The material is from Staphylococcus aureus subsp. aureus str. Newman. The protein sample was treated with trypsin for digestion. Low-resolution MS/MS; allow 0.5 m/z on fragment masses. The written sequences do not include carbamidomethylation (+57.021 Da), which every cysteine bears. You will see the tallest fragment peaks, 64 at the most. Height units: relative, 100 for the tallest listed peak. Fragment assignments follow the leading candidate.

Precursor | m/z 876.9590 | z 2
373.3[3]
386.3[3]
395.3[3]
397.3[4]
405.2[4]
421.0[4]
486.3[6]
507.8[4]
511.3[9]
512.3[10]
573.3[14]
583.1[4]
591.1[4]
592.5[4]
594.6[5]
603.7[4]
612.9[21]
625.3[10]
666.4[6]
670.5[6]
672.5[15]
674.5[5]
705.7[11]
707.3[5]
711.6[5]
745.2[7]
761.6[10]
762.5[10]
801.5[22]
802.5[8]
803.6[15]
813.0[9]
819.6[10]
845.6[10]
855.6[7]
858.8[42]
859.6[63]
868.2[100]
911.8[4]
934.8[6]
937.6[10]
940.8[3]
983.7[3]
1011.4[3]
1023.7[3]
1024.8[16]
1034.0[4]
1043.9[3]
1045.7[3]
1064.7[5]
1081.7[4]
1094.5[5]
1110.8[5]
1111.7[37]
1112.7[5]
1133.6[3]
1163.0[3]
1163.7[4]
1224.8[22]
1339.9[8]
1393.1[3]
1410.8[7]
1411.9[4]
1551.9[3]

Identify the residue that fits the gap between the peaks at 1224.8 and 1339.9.
Delta = 115.1; match: aspartate (D) (residue mass 115.0).

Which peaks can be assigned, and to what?
y4+ at 486.3 | y5+ at 573.3 | y6+ at 672.5 | y7+ at 801.5 | y8+ at 937.6 | y9+ at 1024.8 | y10+ at 1111.7 | y11+ at 1224.8 | y11++ at 612.9 | y12+ at 1339.9 | y12++ at 670.5 | y13+ at 1410.8 | y15++ at 813.0 | b10+ at 1081.7 | b4-NH3+ at 397.3 | b5-H2O+ at 511.3 | b5-NH3+ at 512.3 | b7-H2O+ at 711.6 | b9-H2O+ at 934.8 | b10-NH3+ at 1064.7 | b11-NH3+ at 1163.7 | b15-NH3+ at 1551.9 | a4+ at 386.3 | precursor-H2O++ at 868.2 | y7+ isotope at 802.5 | y10+ isotope at 1112.7 | y13+ isotope at 1411.9

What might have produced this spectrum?
QTIADLSSK[Label:13C(6)15N(2)]EVSEATR[Label:13C(6)15N(4)] (confidence 99%)

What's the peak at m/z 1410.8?
The peak at m/z 1410.8 comes from y13+, that is, the last 13 residues (ADLSSKEVSEATR), charge 1+.

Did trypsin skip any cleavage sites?
No missed sites.